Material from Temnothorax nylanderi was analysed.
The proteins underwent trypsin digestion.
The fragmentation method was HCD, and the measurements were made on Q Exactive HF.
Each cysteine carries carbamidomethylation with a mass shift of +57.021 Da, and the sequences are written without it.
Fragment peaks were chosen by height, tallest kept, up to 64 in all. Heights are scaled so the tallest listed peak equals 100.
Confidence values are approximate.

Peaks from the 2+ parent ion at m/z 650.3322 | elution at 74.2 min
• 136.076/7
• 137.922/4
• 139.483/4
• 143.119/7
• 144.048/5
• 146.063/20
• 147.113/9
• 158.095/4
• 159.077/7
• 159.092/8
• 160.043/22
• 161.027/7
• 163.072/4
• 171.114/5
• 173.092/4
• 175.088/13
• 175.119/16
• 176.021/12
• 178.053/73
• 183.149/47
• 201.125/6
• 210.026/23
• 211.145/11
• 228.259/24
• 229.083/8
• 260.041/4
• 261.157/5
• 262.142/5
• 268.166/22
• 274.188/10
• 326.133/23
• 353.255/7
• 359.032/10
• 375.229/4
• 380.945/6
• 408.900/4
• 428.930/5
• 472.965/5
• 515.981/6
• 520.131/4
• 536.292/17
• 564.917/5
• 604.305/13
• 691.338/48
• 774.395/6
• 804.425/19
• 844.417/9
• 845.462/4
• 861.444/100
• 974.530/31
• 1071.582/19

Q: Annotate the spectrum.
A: int LG-CO (143.12), y1-NH3 (158.10), int LG (171.11), y1 (175.12), int PL-CO (183.15), int LS (201.13), int PL (211.15), b2 (229.08), int PLG (268.17), y2 (274.19), b3 (326.13), y10++ (536.29), y5 (604.31), y6 (691.34), y7 (804.43), y8-NH3 (844.42), y8 (861.44), y9 (974.53), y10 (1071.58)

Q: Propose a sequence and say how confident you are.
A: [+42.0106]-GEPLGLSNSEVR
Reliability: 99%

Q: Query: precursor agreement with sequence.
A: The calculated m/z comes out at 650.3306, for an error of +2.5 ppm.

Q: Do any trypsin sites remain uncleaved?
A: No site was missed.

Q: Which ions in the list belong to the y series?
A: y1, y2, y5, y6, y7, y8, y9 and y10.

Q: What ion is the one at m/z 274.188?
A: Ion: y2. m/z: 274.188. Corresponds to the last 2 residues (VR), charge 1+.